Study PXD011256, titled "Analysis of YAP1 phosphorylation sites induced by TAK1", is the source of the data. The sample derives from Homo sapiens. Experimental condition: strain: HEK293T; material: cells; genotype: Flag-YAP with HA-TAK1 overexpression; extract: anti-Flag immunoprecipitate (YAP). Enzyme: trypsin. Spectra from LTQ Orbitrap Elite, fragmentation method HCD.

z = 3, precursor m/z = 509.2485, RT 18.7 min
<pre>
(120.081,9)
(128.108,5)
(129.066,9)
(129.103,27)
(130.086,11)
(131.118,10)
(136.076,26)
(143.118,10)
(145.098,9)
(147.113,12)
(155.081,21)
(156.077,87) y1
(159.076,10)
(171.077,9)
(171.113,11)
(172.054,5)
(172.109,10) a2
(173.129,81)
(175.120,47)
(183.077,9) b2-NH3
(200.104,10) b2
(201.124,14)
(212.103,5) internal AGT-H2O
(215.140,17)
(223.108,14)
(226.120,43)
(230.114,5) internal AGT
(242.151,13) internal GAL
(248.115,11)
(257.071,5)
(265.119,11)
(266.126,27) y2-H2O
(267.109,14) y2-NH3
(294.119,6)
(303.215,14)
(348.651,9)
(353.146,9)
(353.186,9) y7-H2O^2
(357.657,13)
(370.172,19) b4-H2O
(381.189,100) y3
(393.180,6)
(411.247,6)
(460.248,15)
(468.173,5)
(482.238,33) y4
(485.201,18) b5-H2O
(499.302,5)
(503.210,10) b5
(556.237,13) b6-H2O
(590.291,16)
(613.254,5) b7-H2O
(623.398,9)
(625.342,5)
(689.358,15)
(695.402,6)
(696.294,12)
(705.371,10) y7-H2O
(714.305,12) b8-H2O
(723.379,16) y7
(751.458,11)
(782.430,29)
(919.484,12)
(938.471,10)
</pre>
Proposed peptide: QASTDAGTAGALTPQH (0.90)
Chemical formula: C62H100N20O25; Monoisotopic mass: 1524.7168 Da; Mass error: +4.5 ppm; Protein match: Transcriptional coactivator YAP1 (YAP1, P46937); Neutral mass: 1524.724 Da; Termini: one end was not made by the enzyme; Order not fixed by the main ion series: Q1-A2, S3-D5, A6-A9, G10-L12, P14-Q15